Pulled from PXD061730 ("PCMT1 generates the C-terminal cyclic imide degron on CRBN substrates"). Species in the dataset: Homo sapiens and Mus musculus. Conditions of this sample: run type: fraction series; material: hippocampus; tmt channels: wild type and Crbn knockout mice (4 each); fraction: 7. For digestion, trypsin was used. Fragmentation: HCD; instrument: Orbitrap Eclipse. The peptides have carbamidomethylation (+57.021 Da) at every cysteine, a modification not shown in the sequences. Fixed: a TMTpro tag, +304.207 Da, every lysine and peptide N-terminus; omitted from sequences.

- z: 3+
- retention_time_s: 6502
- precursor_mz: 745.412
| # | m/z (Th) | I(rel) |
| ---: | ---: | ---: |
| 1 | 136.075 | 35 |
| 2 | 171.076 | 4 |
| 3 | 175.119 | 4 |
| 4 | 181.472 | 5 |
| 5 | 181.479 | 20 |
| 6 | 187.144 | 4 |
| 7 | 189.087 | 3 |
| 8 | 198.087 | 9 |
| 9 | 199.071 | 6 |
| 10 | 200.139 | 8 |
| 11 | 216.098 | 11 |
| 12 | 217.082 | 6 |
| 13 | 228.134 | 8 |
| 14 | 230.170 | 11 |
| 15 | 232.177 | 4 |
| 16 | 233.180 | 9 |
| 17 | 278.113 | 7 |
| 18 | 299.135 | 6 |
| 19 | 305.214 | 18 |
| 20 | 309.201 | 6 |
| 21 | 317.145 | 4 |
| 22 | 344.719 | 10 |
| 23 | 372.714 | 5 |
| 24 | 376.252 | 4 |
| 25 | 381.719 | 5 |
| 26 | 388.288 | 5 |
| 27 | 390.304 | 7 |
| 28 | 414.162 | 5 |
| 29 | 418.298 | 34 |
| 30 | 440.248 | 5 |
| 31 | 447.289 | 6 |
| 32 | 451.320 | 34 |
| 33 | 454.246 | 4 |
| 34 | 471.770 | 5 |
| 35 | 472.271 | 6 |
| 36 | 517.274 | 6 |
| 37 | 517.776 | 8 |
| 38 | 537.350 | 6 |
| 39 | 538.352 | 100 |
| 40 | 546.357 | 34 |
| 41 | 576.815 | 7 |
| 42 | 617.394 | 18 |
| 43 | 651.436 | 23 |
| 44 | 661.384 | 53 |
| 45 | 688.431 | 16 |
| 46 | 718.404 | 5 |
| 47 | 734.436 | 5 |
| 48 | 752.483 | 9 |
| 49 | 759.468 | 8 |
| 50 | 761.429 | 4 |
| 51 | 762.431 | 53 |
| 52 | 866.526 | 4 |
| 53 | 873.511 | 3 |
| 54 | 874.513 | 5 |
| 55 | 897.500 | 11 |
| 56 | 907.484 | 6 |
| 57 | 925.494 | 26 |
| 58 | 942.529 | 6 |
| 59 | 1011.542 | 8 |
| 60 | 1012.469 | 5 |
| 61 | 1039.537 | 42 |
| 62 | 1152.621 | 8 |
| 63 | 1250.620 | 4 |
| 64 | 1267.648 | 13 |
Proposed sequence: LQDTYNLDTNTISK
Estimated probability: 0.99
Modifications: only the fixed ones
Chemical formula: C85[13C]14H162N20[15N]4O33
Monoisotopic mass: 2233.2087 Da
Order taken from the database: none
Annotation: 538.352 -> y(2); 762.431 -> b(4); 661.384 -> b(3); 1039.537 -> b(6); 136.075 -> immonium Y; 546.357 -> b(2); 418.298 -> b(1); 451.320 -> y(1); 925.494 -> b(5); 651.436 -> y(3); 305.214 -> cleaved tag; 1267.648 -> b(8); 216.098 -> internal TN; 897.500 -> a(5); 752.483 -> y(4); 198.087 -> internal TN-H2O; 1152.621 -> b(7); 1011.542 -> a(6); 200.139 -> internal NL-CO; 228.134 -> internal NL; 390.304 -> a(1); 278.113 -> internal YN; 299.135 -> internal TNT-H2O; 907.484 -> b(5)-H2O; 217.082 -> internal DT; 199.071 -> internal DT-H2O; 734.436 -> a(4); 866.526 -> y(5); 317.145 -> internal TNT; 1250.620 -> b(8)-NH3; 189.087 -> internal DT-CO